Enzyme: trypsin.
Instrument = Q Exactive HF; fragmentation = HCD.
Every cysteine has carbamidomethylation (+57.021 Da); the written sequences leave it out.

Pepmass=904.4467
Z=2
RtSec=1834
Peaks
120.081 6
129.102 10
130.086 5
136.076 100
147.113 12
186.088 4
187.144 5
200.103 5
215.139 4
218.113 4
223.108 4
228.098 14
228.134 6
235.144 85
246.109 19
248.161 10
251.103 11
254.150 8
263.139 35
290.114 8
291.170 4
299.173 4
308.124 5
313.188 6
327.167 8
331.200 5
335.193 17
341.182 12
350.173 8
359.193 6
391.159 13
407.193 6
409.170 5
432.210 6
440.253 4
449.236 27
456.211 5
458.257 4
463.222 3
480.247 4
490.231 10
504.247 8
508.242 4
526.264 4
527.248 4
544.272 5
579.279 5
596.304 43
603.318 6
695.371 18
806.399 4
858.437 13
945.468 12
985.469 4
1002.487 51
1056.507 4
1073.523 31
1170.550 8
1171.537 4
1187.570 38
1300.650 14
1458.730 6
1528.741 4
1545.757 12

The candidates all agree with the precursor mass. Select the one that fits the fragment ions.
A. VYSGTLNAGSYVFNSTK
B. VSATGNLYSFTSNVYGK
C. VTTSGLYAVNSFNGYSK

Selected: A, VYSGTLNAGSYVFNSTK.

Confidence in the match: 99%
Peak identities: {"136.076": "Y immonium", "235.144": "a2", "1002.487": "y9", "596.304": "y5", "1187.570": "y11", "263.139": "b2", "1073.523": "y10", "449.236": "y4", "246.109": "internal SGT", "695.371": "y6", "335.193": "y3", "1300.650": "y12", "228.098": "internal SGT-H2O", "858.437": "y7", "945.468": "y8", "147.113": "y1", "1545.757": "y15", "251.103": "internal YS", "490.231": "b5-H2O", "129.102": "y1-H2O", "248.161": "y2", "1170.550": "y11-NH3", "350.173": "b3", "290.114": "internal YSG-H2O", "1458.730": "y14", "359.193": "internal SGTL", "603.318": "b6-H2O", "120.081": "F immonium", "228.134": "internal LN", "407.193": "b4", "432.210": "y4-NH3", "308.124": "internal YSG", "130.086": "y1-NH3", "579.279": "y5-NH3", "409.170": "internal YSGT", "187.144": "internal TL-CO", "508.242": "b5", "223.108": "internal YS-CO", "480.247": "a5", "186.088": "internal NA", "215.139": "internal TL", "985.469": "y9-NH3", "299.173": "internal LNA", "1528.741": "y15-NH3", "806.399": "b8", "1056.507": "y10-NH3"}